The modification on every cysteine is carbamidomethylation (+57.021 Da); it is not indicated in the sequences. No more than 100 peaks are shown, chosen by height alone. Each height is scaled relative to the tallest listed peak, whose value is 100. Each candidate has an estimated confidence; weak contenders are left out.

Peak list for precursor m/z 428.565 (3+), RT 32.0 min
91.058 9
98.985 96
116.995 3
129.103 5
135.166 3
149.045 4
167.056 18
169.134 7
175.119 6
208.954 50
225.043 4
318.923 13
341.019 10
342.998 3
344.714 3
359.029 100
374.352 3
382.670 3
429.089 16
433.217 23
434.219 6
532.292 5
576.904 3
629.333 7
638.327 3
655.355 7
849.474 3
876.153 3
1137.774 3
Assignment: KNNIANPVSNGR
Posterior probability: 90%
Modified residues: none
Chemical formula: C52H90N20O18
Theoretical neutral mass: 1282.6742 Da
Explained intensity: 14%
Protein match: Uncharacterized protein (LtaPh_3032500, A0A640KPI4)
Residues: 371-382
Organism: Leishmania tarentolae
Observed mass: 1282.673 Da
Residues whose order the peaks leave open: K1-N6, S9-G11
Marked peaks:
175.12: y1
433.22: y4
434.22: y4 iso1
532.29: y5
629.33: y6
638.33: b6-NH3
655.36: b6

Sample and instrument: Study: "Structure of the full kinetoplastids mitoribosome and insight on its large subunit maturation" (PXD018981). Species listed for the study: Leishmania tarentolae and Trypanosoma cruzi cruzi. Enzyme: trypsin. MS/MS acquired on Q Exactive.